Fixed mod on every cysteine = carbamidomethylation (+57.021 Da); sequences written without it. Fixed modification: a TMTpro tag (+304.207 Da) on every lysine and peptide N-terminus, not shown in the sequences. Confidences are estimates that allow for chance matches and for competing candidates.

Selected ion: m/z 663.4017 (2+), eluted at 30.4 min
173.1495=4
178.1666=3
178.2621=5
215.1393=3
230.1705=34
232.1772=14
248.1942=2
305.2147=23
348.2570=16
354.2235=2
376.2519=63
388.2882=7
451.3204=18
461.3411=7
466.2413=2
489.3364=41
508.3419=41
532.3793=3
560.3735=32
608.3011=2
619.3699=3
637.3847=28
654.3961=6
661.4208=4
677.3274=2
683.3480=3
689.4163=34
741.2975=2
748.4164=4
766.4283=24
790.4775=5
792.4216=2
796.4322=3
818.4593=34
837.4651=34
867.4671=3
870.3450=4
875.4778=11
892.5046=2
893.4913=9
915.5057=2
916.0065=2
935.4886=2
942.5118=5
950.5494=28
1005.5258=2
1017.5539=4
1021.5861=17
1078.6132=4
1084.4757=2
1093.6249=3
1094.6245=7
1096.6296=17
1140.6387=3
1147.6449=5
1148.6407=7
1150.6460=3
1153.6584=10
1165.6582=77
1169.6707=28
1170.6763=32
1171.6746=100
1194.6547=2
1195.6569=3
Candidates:
- ALAEEGK (99%)
Calculated monoisotopic mass: 1324.7848 Da
Intensity explained: 51%
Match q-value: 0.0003
Protein match: Titin (Ttn, A2ASS6)
Taxon: Mus musculus
Residues the ladder does not order: none
Interpreted peaks: 451.3204: y1 +K | 508.3419: y2 +G | 637.3847: y3 +E | 766.4283: y4 +E | 837.4651: y5 +A | 950.5494: y6 +L | 376.2519: b1 +A | 489.3364: b2 +L | 560.3735: b3 +A | 689.4163: b4 +E | 818.4593: b5 +E | 875.4778: b6 +G | 619.3699: y3-H2O | 748.4164: y4-H2O | 348.2570: a1 | 461.3411: a2 | 532.3793: a3 | 661.4208: a4 | 654.3961: parent-H2O 2+ | 305.2147: cleaved tag

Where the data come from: Source species: Mus musculus. The sample: material: heart. Cleavage enzyme: trypsin. Mass spectrometer: Orbitrap Fusion Lumos. Fragmentation method: HCD.